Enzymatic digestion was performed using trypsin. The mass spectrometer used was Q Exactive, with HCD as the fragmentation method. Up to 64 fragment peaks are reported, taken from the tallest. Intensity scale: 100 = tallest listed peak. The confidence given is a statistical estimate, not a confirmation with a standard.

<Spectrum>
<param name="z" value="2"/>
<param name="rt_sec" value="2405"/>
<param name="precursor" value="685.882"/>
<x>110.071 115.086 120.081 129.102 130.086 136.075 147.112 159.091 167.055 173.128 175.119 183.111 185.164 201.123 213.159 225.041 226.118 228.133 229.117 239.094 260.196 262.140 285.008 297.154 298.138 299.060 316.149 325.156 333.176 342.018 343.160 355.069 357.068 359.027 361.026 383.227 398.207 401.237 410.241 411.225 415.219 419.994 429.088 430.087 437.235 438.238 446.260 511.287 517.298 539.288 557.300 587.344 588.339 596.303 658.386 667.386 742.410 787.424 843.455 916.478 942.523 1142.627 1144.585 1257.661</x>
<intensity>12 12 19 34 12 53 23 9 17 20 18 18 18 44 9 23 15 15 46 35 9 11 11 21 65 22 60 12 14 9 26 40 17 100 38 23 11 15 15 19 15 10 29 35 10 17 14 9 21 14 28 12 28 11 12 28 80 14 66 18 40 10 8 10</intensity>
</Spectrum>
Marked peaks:
147.112,y1+ +K
262.140,y2+ +D
333.176,y3+ +A
446.260,y4+ +L
517.298,y5+ +A
742.410,y7+ +PQ
843.455,y8+ +T
942.523,y9+ +V
1142.627,y11+ +SL
1257.661,y12+ +D
229.117,b2+ +ID
316.149,b3+ +S
129.102,y1-H2O+
130.086,y1-NH3+
298.138,b3-H2O+
411.225,b4-H2O+
201.123,a2+
297.154,internal PQA
401.237,internal SLVT
410.241,internal PQAL
415.219,internal DSLV
596.303,internal PQALAD
Potential peptides: {"IDSLVTPQALADK": "99%"}
Modifications: none | Calculated monoisotopic mass: 1369.7453 Da | Backbone bonds with an ion: 11 of 12 | Order taken from the database: P7-Q8